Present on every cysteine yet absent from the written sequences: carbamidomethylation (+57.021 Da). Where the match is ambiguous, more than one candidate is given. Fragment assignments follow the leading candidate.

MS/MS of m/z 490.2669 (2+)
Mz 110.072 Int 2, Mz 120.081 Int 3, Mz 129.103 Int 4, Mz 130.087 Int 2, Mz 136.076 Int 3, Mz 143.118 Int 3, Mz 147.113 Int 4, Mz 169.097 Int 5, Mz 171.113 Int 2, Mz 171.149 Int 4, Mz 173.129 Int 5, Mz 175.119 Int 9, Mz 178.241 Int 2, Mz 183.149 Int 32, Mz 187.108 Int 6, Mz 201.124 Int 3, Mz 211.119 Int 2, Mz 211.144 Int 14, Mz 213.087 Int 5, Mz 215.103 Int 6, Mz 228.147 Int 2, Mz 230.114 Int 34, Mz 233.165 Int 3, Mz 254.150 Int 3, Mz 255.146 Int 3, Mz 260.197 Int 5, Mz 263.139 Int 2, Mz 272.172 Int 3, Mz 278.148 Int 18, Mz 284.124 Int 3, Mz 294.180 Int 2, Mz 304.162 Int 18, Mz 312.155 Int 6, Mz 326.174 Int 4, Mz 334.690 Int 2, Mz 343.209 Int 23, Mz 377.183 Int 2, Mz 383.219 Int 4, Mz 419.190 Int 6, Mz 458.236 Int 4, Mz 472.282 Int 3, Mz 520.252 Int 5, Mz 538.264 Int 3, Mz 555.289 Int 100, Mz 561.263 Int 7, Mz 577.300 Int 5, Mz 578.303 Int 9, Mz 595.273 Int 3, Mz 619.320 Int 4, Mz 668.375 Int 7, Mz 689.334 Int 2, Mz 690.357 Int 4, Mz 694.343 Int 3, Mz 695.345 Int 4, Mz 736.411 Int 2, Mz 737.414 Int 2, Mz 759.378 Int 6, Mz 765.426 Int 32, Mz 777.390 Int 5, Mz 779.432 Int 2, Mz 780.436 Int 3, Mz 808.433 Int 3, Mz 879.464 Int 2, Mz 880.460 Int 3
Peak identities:
ion	m/z
y1+ +R	175.119
y2+ +P	272.172
y3+ +A	343.209
y4+ +D	458.236
y5+ +P	555.289
y5++	278.148
y6+ +L	668.375
y6++	334.690
y7+ +P	765.426
y7++	383.219
y8+ +D	880.460
b2+ +VD	215.103
b3+ +P	312.155
y2-NH3+	255.146
y5-NH3+	538.264
y6-NH3++	326.174
a2+	187.108
AP internal	169.097
PL-CO internal	183.149
PL internal	211.144
DP internal	213.087
PDA internal	284.124
Leading candidate: VDPLPDAPR, confident
PTMs: none
Elemental formula: C43H70N12O14
Precursor error: +5.9 ppm
Share of listed intensity explained: 60%
Observed mass: 978.519 Da

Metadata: Sample from Moorella thermoacetica ATCC 39073. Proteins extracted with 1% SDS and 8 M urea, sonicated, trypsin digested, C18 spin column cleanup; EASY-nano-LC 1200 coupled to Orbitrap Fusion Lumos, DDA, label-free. Conditions of this sample: strain: ATCC 39073. Protease: trypsin. Spectra were recorded on Orbitrap Fusion Lumos using HCD fragmentation.